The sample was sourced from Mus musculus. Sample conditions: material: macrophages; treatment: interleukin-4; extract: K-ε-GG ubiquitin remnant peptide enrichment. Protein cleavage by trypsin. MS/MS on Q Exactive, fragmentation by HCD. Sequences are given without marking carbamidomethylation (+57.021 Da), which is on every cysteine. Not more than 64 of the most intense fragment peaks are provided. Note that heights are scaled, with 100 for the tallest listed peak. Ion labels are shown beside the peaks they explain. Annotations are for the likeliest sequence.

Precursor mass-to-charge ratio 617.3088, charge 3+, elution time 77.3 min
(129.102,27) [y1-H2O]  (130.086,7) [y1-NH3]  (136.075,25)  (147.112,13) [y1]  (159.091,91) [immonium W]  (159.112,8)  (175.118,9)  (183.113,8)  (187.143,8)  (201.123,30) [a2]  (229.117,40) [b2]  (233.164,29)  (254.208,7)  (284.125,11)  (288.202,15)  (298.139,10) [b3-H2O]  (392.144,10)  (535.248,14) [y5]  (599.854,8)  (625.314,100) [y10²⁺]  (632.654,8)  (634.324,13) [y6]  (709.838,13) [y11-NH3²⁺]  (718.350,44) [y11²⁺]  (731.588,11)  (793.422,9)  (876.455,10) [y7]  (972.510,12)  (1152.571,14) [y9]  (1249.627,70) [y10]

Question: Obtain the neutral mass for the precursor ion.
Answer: Result 1848.905 Da; calc: (m/z − 1.00728) × 3.

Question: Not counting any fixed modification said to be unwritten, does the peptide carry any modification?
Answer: Yes, a diglycine remnant of ubiquitin on K9.

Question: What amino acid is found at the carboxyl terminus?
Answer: K (lysine).

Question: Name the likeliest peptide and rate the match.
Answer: IDSVWPFEK[+114.0429]VADAMK, probability 0.99

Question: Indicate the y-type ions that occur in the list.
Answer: y1, y5, y6, y7, y9, y10 and y11.

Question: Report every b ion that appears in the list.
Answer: b2.